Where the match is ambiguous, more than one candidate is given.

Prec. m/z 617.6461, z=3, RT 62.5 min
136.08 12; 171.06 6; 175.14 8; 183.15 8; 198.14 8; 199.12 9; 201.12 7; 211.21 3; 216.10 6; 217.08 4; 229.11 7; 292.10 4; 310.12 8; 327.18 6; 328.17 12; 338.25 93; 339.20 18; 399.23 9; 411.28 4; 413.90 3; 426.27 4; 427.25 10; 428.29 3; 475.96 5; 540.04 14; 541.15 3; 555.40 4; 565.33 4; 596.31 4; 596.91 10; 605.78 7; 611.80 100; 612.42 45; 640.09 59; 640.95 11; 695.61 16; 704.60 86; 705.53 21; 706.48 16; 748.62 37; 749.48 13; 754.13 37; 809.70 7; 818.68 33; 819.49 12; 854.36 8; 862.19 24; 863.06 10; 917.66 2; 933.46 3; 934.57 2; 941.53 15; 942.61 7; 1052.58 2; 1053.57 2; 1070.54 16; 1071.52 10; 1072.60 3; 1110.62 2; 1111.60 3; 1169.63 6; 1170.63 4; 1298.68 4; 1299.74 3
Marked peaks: 175.14 [y1], 338.25 [y2], 411.28 [y6 2+], 475.96 [y7 2+], 540.04 [y8 2+], 596.31 [y9 2+], 640.09 [y10 2+], 704.60 [y11 2+], 754.13 [y12 2+], 818.68 [y13 2+], 862.19 [y14 2+], 216.10 [b2], 565.33 [b10 2+], 933.46 [y7-NH3], 695.61 [y11-H2O 2+], 198.14 [b2-H2O], 199.12 [b2-NH3], 327.18 [b3-H2O], 328.17 [b3-NH3], 426.27 [b4-H2O], 1111.60 [b10-H2O], 748.62 [b13-H2O 2+], 427.25 [b4-NH3 or y10 3+], 611.80 [precursor-H2O 3+], 136.08 [Y immonium]
Call: QSEVESIQEVLRDYR (0.99)
Theoretical neutral mass: 1849.9170 Da | Precursor mass error: -0.3 ppm | Explained intensity: 64%

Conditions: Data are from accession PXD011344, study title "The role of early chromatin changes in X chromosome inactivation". Sample origin: Mus musculus. Proteolytic enzyme: trypsin. Instrument: Orbitrap Fusion; fragmentation: HCD. Fragments were measured at unit resolution, so match them within 0.5 m/z.